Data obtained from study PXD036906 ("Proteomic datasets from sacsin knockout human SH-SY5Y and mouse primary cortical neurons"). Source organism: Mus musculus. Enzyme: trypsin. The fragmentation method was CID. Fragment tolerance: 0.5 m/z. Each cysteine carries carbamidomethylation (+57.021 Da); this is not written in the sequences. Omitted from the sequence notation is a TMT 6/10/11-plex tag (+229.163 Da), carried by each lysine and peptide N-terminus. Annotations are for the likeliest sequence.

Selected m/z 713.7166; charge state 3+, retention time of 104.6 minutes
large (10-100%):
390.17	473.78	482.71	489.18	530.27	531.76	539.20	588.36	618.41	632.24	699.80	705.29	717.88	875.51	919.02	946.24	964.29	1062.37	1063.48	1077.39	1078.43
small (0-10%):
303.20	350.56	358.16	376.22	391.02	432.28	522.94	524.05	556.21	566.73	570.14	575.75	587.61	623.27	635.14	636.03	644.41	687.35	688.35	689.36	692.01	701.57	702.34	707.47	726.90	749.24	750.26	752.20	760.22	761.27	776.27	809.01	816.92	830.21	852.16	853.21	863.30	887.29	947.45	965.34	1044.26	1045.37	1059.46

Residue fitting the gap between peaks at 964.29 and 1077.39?
They sit 113.10 apart, and that matches leucine or isoleucine (L/I) (residue mass 113.08).

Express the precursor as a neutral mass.
2138.128 Da, calculated as (m/z − 1.00728) × 3.

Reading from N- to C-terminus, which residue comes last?
R, that is, arginine.

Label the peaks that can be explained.
m/z 303.20: y_2 +QR
m/z 390.17: y_3 +S
m/z 489.18: y_4 +V
m/z 618.41: y_5 +E
m/z 705.29: y_6 +S
m/z 852.16: y_7 +F
m/z 1062.37: y_9 +PL
m/z 531.76: y_9^2
m/z 588.36: y_10^2 +L
m/z 750.26: b_4
m/z 863.30: b_5 +L
m/z 964.29: b_6 +T
m/z 1077.39: b_7 +L
m/z 539.20: b_7^2
m/z 644.41: b_9^2 +PL
m/z 717.88: b_10^2 +F
m/z 761.27: b_11^2 +S
m/z 875.51: b_13^2 +EV
m/z 919.02: b_14^2 +S
m/z 1059.46: b_7-H2O
m/z 391.02: y_3 isotope
m/z 853.21: y_7 isotope
m/z 1063.48: y_9 isotope
m/z 1078.43: b_7 isotope

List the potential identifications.
MYPELTLPLFSEVSQR
Est. probability: 99%